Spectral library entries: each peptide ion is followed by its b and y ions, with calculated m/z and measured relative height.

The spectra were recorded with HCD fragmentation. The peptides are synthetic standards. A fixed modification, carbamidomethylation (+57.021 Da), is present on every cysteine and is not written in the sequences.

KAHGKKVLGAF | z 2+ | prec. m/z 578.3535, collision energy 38
166.086 90 y1
200.139 18 b2
237.123 32 y2
294.145 7 y3
325.708 7 b6 2+
337.198 29 b3
375.243 10 b7 2+
394.220 14 b4
407.229 10 y4
431.785 31 b8 2+
460.295 13 b9 2+
478.787 100 y9 2+
495.814 41 b10 2+
514.306 22 y10 2+
522.315 18 b5
634.392 14 y6
650.410 15 b6
749.478 23 b7
762.487 10 y7
819.509 34 y8
862.562 28 b8
919.584 7 b9
956.568 16 y9
990.621 5 b10
1027.605 10 y10

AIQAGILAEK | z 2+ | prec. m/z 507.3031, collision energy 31
147.113 100 y1
185.128 66 b2
313.187 44 b3
347.193 44 y3
460.277 36 y4
630.382 57 y6
701.419 89 y7
829.478 72 y8

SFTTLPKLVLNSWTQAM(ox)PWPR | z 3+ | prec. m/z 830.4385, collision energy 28
175.119 24 y1
235.108 18 b2
272.172 59 y2
336.155 11 b3
501.745 8 y8 2+
550.287 14 b5
555.304 100 y4
607.861 9 b11 2+
702.339 28 y5
773.376 58 y6
794.940 14 b14 2+
894.488 14 b16 2+
901.435 55 y7
970.514 14 y16 2+
987.587 15 b9
1002.483 68 y8
1188.562 11 y9
1301.746 17 b12